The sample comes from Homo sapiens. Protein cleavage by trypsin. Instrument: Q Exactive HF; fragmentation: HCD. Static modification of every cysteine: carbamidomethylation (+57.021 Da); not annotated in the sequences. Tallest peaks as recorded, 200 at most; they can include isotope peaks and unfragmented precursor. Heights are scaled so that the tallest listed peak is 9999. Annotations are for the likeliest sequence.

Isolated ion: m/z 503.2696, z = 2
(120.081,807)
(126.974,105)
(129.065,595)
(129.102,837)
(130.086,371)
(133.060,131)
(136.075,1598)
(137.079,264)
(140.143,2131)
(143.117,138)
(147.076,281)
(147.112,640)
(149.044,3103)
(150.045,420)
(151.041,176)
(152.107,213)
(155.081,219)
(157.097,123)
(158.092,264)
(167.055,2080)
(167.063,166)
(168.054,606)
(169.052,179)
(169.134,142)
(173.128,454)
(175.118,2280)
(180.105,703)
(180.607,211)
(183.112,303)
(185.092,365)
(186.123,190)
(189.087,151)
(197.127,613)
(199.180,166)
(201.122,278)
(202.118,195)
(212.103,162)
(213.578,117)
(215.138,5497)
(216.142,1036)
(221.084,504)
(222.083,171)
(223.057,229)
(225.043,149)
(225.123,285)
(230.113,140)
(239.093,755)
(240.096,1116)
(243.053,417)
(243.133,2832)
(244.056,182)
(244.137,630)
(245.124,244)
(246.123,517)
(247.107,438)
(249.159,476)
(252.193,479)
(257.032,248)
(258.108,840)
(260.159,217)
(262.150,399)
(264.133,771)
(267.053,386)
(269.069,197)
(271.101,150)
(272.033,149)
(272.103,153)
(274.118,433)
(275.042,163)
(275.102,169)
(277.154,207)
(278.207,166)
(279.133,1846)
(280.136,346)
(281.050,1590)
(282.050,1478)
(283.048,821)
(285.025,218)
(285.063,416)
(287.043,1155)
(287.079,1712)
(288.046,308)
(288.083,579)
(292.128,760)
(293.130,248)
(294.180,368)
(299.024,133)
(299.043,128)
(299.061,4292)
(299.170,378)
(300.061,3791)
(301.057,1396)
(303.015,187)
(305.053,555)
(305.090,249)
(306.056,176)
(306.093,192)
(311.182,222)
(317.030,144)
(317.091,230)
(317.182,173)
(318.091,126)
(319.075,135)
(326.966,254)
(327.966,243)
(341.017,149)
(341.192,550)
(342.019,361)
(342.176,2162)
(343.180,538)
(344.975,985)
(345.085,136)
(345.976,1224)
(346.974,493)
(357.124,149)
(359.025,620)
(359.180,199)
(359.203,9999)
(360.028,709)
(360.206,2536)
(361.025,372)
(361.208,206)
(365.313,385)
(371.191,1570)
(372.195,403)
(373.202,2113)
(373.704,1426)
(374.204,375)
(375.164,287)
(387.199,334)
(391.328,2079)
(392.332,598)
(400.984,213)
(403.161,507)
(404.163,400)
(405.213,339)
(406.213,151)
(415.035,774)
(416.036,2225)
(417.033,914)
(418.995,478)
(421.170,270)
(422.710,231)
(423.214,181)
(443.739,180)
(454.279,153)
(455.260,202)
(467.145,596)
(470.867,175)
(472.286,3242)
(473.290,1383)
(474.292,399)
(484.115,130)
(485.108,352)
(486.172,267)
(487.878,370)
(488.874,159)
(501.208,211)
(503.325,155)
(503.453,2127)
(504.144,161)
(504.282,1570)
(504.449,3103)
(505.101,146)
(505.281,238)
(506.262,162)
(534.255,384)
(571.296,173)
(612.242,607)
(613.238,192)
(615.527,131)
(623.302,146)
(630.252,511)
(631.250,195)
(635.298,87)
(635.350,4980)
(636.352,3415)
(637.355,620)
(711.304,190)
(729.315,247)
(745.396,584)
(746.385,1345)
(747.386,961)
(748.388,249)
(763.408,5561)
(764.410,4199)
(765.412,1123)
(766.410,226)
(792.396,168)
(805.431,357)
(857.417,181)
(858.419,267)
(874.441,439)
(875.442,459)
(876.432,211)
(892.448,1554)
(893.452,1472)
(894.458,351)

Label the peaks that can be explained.
136.075 [imm. Y], 137.079 [imm. Y 13C], 157.097 [internal-PS-CO], 158.092 [y1-NH3], 175.118 [y1], 185.092 [internal-PS], 215.138 [a2], 216.142 [a2 13C], 225.123 [b2-H2O], 230.113 [internal-EQ-CO], 240.096 [internal-EQ-H2O], 243.133 [b2], 244.137 [b2 13C], 245.124 [y2-NH3], 249.159 [internal-YI-CO], 258.108 [internal-EQ], 262.150 [y2], 264.133 [internal-QY-CO], 277.154 [internal-YI], 292.128 [internal-QY], 293.130 [internal-QY 13C], 341.192 [y3-H2O], 342.176 [y3-NH3], 343.180 [y3-NH3 13C], 359.203 [y3], 360.206 [y3 13C], 361.208 [y3 13C2], 371.191 [b3], 372.195 [b3 13C], 373.202 [y6-H2O²⁺], 373.704 [y6-H2O²⁺ 13C], 374.204 [internal-YIP], 403.161 [internal-EQY-H2O], 405.213 [internal-QYI], 406.213 [internal-QYI 13C], 421.170 [internal-EQY], 454.279 [y4-H2O], 455.260 [y4-NH3], 472.286 [y4], 473.290 [y4 13C], 474.292 [y4 13C2], 506.262 [a4], 534.255 [b4], 635.350 [y5], 636.352 [y5 13C], 637.355 [y5 13C2], 745.396 [y6-H2O], 746.385 [y6-NH3], 747.386 [y6-NH3 13C], 748.388 [y6-NH3 13C2], 763.408 [y6], 764.410 [y6 13C], 765.412 [y6 13C2], 766.410 [y6 13C3], 874.441 [y7-H2O], 875.442 [y7-H2O 13C], 892.448 [y7], 893.452 [y7 13C], 894.458 [y7 13C2]

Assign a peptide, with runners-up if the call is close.
LEQYIPSR
Probability correct: 99%
Other contenders: none in contention

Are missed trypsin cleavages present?
Zero missed sites.

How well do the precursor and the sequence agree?
Error in ppm: -4.4 (calculated m/z 503.2718).

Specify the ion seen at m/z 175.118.
m/z 175.118 = y1; the last residue (R), charge 1+.